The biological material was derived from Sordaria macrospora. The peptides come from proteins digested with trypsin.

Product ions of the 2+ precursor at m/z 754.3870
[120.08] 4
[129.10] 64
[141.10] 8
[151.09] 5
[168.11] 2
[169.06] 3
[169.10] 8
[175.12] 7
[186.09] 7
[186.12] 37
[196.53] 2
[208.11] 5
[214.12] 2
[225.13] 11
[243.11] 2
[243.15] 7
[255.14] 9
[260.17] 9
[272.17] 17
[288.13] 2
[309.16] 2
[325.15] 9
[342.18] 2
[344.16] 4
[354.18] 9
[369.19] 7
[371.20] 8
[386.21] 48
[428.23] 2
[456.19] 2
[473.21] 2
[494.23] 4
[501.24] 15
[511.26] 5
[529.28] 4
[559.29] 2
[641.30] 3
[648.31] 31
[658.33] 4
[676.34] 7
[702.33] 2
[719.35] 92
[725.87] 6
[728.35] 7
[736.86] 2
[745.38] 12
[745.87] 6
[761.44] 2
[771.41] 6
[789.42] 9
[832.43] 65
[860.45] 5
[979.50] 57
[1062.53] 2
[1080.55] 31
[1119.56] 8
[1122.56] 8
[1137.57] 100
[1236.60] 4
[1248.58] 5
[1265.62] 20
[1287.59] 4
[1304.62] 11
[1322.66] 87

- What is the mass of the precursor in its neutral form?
  In daltons, 1506.759, from (m/z − 1.00728) × 2.

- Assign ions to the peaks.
  y1 +R (175.12) | y2 +P (272.17) | y3 +N (386.21) | y4 +D (501.24) | y5 +F (648.31) | y6 +A (719.35) | y7 +I (832.43) | y8 +F (979.50) | y9 +T (1080.55) | y10 +G (1137.57) | y11 +Q (1265.62) | y12 +G (1322.66) | y13++ +K (725.87) | b2 +GK (186.12) | b3 +G (243.15) | b4 +Q (371.20) | b5 +G (428.23) | b6 +T (529.28) | b7 +F (676.34) | b8 +I (789.42) | b9 +A (860.45) | b11 +FD (1122.56) | b12 +N (1236.60) | y2-NH3 (255.14) | y3-NH3 (369.19) | y9-H2O (1062.53) | y10-H2O (1119.56) | b2-H2O (168.11) | b2-NH3 (169.10) | b3-H2O (225.13) | b4-NH3 (354.18) | b6-H2O (511.26) | b7-H2O (658.33) | b8-H2O (771.41) | precursor-H2O++ (745.38) | precursor-NH3++ (745.87) | int(GQ) (186.09) | int(GQG) (243.11) | int(GQGT) (344.16) | F immonium (120.08)

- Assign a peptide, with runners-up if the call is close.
  GKGQGTFIAFDNPR
Probability: 0.99
Other candidates: none

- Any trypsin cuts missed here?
  Count: 1. Location: after K2.